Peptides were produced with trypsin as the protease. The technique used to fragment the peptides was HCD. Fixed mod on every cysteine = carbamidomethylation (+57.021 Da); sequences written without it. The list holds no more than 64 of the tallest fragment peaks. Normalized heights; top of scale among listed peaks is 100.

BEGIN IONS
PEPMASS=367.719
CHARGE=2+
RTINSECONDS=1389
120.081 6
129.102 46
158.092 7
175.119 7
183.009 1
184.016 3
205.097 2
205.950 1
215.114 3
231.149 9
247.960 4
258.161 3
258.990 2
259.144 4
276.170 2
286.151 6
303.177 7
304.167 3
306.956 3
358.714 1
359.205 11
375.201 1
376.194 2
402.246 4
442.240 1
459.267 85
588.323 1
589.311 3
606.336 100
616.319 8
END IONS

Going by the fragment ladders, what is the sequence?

The 2+ precursor at m/z 367.719 corresponds to a neutral mass of 733.423 Da.

From a start of water plus a proton (19.018), the y ions read from the C-terminal end:
y1 175.119: +156.101 = R
y? 303.177: +128.058 = a gap that could be Q, or A + G
y? 402.246: +99.069 = V
y? 459.267: +57.021 = G
y? 606.336: +147.069 = F
Taking the last y ion from MH+ leaves 128.09 = K

Result: KFGV[128.058]R, incomplete where a mass is shown.

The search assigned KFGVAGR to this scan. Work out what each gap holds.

- AG: calculated 128.059, observed 128.058
Its calculated mass is 733.424 Da, and the precursor gives 733.423.

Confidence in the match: near certain
Annotated peaks:
120.081  immonium F
158.092  y1-NH3
175.119  y1
205.097  internal FG
215.114  y2-NH3
258.161  b2-H2O
259.144  b2-NH3
276.170  b2
286.151  y3-NH3
303.177  y3
304.167  internal FGV
358.714  precursor-H2O 2+
359.205  precursor-NH3 2+
375.201  internal FGVA
402.246  y4
442.240  y5-NH3
459.267  y5
589.311  y6-NH3
606.336  y6